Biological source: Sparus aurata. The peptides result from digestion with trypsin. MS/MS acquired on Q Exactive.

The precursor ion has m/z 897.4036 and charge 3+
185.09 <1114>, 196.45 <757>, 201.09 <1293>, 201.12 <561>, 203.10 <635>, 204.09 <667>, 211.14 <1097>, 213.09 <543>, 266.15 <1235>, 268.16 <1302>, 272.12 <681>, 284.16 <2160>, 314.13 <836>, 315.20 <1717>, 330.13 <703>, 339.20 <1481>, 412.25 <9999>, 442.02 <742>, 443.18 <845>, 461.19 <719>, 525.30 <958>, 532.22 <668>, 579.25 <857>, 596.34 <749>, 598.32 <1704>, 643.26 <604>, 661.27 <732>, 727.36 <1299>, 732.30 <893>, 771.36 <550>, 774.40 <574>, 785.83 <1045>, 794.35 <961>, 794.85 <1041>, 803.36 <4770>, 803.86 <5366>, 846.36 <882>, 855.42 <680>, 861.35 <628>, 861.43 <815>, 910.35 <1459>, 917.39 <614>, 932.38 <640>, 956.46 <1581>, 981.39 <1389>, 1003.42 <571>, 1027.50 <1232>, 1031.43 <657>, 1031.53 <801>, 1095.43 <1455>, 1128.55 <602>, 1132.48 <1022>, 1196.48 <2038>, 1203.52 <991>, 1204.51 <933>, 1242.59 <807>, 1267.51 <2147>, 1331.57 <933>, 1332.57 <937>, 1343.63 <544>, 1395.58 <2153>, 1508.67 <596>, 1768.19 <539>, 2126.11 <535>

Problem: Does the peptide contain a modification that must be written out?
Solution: Negative.

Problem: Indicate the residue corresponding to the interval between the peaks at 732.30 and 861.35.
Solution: Between the peaks lies a gap of 129.05, matching glutamate (E), for which the residue mass is 129.04.

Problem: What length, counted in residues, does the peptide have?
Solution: Residues: 27.

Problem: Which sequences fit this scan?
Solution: TTEEAEAEAAGGETTNTATQEGEPPAK - confident

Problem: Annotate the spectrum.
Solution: 185.09 is b2-H2O | 201.12 is y2-NH3 | 203.10 is b2 | 266.15 is int PPA | 272.12 is int AEA | 314.13 is b3-H2O | 315.20 is y3 | 330.13 is int EEA | 412.25 is y4 | 443.18 is b4-H2O | 461.19 is b4 | 532.22 is b5 | 598.32 is y6 | 643.26 is b6-H2O | 661.27 is b6 | 727.36 is y7 | 732.30 is b7 | 855.42 is y8 | 861.35 is b8 | 932.38 is b9 | 956.46 is y9 | 1003.42 is b10 | 1027.50 is y10 | 1128.55 is y11 | 1242.59 is y12 | 1343.63 is y13

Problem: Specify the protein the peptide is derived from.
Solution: Peptidyl-prolyl cis-trans isomerase E (PPIE, A0A671WE47), residues 109 to 135.

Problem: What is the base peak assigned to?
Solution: m/z 412.25: y4, the last 4 residues (PPAK), charge 1+.